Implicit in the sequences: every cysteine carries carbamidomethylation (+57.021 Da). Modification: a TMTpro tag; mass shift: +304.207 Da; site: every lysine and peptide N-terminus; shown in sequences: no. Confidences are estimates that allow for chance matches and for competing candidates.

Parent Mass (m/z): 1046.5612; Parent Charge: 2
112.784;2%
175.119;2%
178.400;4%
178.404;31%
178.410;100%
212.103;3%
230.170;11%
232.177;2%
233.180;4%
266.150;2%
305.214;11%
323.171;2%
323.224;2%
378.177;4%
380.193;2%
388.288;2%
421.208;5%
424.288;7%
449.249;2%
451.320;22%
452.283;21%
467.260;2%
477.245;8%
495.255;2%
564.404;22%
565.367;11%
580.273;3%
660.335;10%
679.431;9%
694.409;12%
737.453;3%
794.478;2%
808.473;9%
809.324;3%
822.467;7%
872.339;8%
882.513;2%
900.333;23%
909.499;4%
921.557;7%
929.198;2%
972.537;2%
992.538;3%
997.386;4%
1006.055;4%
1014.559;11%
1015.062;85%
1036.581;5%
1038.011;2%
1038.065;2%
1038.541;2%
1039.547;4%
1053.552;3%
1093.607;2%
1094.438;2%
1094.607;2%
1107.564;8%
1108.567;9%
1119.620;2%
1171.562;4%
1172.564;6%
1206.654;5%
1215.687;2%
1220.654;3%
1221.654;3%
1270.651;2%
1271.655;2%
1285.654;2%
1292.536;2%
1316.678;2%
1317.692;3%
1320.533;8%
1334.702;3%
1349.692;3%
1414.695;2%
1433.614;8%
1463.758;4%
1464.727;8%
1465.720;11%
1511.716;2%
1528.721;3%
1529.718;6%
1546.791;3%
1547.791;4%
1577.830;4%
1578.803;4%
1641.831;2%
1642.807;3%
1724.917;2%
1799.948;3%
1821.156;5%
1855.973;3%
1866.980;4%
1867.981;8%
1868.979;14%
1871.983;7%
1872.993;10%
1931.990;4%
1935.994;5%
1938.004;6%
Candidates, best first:
#1 FLEQSM(ox)DIEDLK (prob. 0.99)
PTMs: oxidation on M6; Formula: C80[13C]14H152N16[15N]4O30S; Calculated monoisotopic mass: 2091.1055 Da; Mass error: +1.1 ppm; Matched intensity: 33%; Backbone bonds with an ion: 11 of 11; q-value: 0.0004; Precursor neutral mass: 2091.108 Da
Fragment assignments: y1 451.320, y2 564.404, y3 679.431, y4 808.473, y5 921.557, y6 1036.581, y8 1270.651, b1 452.283, b2 565.367, b3 694.409, b4 822.467, b5 909.499, b7 1171.562, b10 1528.721, y7-CH4SO 1119.620, y8-CH4SO 1206.654, y10-CH4SO 1463.758, b6-CH4SO 992.538, b7-CH4SO 1107.564, b8-CH4SO 1220.654, b9-CH4SO 1349.692, b10-CH4SO 1464.727, a1 424.288, a4 794.478, precursor-CH4SO++ 1014.559, whole tag 305.214, b7-CH4SO M+1 1108.567, b7 M+1 1172.564, b8-CH4SO M+1 1221.654, y8 M+1 1271.655, b10-CH4SO M+1 1465.720

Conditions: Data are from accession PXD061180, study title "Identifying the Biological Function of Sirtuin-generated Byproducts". The sample under study is from Homo sapiens. Proteolytic enzyme: trypsin. Fragmentation by HCD; spectra measured on Orbitrap Fusion Lumos.